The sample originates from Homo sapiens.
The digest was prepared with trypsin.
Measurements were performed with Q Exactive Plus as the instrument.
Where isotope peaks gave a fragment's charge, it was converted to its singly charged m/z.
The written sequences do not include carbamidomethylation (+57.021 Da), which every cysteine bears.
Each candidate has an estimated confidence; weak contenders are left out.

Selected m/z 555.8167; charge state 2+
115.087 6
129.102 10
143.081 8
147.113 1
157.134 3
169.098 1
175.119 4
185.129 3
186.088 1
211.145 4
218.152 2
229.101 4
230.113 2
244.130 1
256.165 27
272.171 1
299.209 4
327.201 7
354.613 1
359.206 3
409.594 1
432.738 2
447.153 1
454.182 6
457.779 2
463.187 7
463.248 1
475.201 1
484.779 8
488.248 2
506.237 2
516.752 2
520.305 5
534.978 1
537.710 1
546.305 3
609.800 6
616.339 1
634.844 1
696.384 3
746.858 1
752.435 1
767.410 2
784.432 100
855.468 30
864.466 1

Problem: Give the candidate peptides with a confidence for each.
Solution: AALAPAKESPR
Estimated probability: 0.99
Other candidates: none found

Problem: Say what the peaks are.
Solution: 784.432: y7+, 855.468: y8+, 256.165: b3+, 484.779: y9++, 143.081: b2+, 327.201: b4+, 115.087: a2+, 520.305: y10++, 175.119: y1+, 299.209: a4+, 157.134: AL-CO internal, 359.206: y3+, 185.129: AL internal, 767.410: y7-NH3+, 488.248: y4+, 169.098: AP internal, 616.339: y5+, 272.171: y2+, 752.435: b8+